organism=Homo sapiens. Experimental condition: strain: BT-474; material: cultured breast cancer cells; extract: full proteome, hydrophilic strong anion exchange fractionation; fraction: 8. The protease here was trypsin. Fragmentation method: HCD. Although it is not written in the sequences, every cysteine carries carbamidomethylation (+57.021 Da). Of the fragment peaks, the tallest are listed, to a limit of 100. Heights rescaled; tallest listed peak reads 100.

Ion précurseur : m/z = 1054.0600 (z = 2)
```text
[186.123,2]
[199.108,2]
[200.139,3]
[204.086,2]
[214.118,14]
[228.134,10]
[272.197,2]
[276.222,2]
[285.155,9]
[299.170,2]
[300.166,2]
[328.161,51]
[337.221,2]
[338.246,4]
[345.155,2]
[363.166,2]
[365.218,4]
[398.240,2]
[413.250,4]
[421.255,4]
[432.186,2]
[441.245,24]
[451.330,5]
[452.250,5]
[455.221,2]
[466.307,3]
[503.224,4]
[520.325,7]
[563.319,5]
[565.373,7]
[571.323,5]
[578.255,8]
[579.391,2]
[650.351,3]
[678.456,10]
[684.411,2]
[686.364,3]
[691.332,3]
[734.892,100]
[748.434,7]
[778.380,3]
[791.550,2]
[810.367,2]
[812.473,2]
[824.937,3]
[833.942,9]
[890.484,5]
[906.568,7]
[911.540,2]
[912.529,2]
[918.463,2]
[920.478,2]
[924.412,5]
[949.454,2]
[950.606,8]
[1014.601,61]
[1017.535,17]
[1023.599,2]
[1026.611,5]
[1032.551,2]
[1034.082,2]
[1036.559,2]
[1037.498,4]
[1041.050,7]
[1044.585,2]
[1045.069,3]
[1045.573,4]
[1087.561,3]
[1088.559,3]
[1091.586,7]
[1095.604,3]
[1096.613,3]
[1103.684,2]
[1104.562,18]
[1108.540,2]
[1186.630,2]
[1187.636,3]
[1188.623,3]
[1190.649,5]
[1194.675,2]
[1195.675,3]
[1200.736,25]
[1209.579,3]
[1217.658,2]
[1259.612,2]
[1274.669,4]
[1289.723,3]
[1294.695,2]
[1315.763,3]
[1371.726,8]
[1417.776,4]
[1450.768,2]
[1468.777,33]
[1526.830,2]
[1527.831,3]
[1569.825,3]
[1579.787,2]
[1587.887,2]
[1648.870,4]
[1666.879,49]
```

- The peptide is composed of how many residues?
  Peptide length = 20 residues.

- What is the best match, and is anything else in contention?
  [Carbamyl]-GINLPTPPGLSPGDLDVFVR [0.99]

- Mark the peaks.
  421.255 is y3+, 520.325 is y4+, 748.434 is y6+, 920.478 is y8+, 1017.535 is y9+, 1104.562 is y10+, 1217.658 is y11+, 1274.669 is y12+, 1371.726 is y13+, 686.364 is y13++, 1468.777 is y14+, 734.892 is y14++, 1569.825 is y15+, 1666.879 is y16+, 833.942 is y16++, 214.118 is b2+, 328.161 is b3+, 441.245 is b4+, 1187.636 is b12+, 1450.768 is y14-H2O+, 1648.870 is y16-H2O+, 824.937 is y16-H2O++, 186.123 is a2+, 300.166 is a3+, 413.250 is a4+, 199.108 is int PT, 200.139 is int IN-CO, 228.134 is int IN, 365.218 is int PPGL, 452.250 is int PPGLS, 563.319 is int PTPPGL

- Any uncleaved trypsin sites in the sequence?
  None were missed.

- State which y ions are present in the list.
  y3, y4, y6, y8, y9, y10, y11, y12, y13, y14, y15 and y16.

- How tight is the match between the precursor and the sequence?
  Theory gives m/z 1054.0628; the error is then -2.6 ppm.